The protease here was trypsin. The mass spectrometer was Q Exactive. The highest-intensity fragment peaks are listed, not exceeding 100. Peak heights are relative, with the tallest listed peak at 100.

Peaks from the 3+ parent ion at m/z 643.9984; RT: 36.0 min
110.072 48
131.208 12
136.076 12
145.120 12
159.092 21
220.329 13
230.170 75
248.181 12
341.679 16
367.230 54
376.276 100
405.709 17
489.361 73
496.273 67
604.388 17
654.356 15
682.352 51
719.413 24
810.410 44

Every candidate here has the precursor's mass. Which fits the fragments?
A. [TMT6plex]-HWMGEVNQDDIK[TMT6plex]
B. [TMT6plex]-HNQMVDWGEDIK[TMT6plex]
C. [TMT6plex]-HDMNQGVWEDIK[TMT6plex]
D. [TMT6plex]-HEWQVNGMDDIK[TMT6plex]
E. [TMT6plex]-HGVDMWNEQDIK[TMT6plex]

The peptide is [TMT6plex]-HEWQVNGMDDIK[TMT6plex] (D).

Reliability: high
Assignments: immonium H 110.07, immonium W 159.09, intact tag 230.17, b3²⁺ 341.68, b1 367.23, y1 376.28, b4²⁺ 405.71, y2 489.36, b2 496.27, y3 604.39, a3 654.36, b3 682.35, y4 719.41, b4 810.41